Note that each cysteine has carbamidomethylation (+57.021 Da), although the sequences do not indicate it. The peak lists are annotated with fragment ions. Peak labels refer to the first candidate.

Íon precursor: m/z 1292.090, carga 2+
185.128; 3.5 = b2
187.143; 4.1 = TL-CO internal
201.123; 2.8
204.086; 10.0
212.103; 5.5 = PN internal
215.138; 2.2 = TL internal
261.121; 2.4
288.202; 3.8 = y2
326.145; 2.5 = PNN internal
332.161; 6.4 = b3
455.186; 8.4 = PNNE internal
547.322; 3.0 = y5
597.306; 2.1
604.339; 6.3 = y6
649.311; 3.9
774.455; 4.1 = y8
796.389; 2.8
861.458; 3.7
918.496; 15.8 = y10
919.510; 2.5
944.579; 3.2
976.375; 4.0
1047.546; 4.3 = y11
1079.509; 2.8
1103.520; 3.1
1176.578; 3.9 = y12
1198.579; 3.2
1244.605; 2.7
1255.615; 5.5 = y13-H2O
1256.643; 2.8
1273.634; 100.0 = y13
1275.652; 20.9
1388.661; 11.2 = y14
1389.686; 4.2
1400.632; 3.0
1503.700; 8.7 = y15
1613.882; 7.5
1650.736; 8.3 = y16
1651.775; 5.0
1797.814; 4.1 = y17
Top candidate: AIM(+15.99)PNNEFFDDPEEGSGLGGTTLR
Posterior probability: 0.99
Mods: oxidation on M3
Formula: C110H167N29O41S
Calculated monoisotopic mass: 2582.1595 Da
Intensity explained: 70%
Backbone bonds with an ion: 14 of 23
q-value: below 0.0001
Precursor neutral mass: 2582.165 Da
Stretches of unproven order: A1-I2, P4-E7, G15-S16, G17-L18, G20-T22, L23-R24

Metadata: The origin of the sample is Schistosoma mansoni. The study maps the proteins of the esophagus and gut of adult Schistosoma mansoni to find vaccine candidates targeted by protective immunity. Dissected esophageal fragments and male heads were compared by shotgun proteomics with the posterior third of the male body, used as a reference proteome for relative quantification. Recorded for this sample: material: male posterior third (back end); time: adult, 45 days after mouse infection; sex: male. Cleaved with trypsin.